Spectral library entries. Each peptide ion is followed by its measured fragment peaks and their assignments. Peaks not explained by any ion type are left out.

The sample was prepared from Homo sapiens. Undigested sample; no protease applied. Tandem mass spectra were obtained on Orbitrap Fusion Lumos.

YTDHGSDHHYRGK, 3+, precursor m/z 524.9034
110.072	5 "imm H"
129.103	3 "y1-18"
136.076	8 "imm Y"
147.113	1 "y1"
237.124	5 "a2"
265.119	2 "b2"
523.301	5 "y4"
660.360	18 "y5"
661.266	5 "b6"
776.288	8 "b7"
797.420	19 "y6"
885.352	4 "a8"
913.347	4 "b8"
1038.491	2 "y9-18"
1056.500	13 "y9"
1175.548	2 "y10-18"
1193.560	21 "y10"
1290.577	7 "y11-18"
1308.587	26 "y11"
1391.625	10 "y12-18"
1409.636	33 "y12"
1426.596	5 "b12"
1572.699	100 "p"
ID confidence: 99%

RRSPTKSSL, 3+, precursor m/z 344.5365
132.102	27 "y1"
219.135	10 "y2"
372.247	19 "a3"
383.216	12 "b3-17"
400.242	9 "b3"
570.348	15 "a5"
581.318	17 "b5-17"
598.344	17 "b5"
726.439	61 "b6"
785.477	34 "a7"
795.461	58 "b7-18"
813.471	19 "b7"
872.508	100 "a8"
882.493	41 "b8-18"
900.504	26 "b8"
1031.597	51 "p"
ID confidence: 99%